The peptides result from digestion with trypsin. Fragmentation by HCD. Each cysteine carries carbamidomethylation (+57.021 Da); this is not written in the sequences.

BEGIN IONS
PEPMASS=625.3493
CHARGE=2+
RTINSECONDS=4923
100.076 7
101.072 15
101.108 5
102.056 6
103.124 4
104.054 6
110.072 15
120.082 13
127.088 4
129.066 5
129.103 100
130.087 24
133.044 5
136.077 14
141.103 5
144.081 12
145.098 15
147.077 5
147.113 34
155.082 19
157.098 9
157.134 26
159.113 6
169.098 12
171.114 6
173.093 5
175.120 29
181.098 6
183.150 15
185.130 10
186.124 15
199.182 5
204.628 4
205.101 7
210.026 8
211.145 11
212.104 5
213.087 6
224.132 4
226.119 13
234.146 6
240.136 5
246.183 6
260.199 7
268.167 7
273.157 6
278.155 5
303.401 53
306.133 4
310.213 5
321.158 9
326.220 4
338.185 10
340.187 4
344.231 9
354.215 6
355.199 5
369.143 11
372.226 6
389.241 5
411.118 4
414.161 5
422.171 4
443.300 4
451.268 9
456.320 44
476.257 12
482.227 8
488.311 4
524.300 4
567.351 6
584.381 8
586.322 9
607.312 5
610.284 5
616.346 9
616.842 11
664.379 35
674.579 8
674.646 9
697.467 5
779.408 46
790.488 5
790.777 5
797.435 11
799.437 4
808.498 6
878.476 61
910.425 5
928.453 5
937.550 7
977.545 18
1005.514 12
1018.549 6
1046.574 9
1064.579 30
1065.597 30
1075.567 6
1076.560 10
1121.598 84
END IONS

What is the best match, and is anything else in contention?
KGSVVDNVLYR (high)

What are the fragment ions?
a1	101.108
Imm-Y	136.077
b2-NH3	169.098
y1	175.120
b2	186.124
b3	273.157
y2-NH3	321.158
y2	338.185
a4	344.231
b4-H2O	354.215
b4-NH3	355.199
b4	372.226
y3	451.268
b6	586.322
p-H2O++	616.346
p-NH3++	616.842
y5	664.379
y6	779.408
b8	799.437
y7	878.476
y8	977.545
y9-H2O	1046.574
y9	1064.579
y10	1121.598

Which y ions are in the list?
y1, y2, y3, y5, y6, y7, y8, y9 and y10.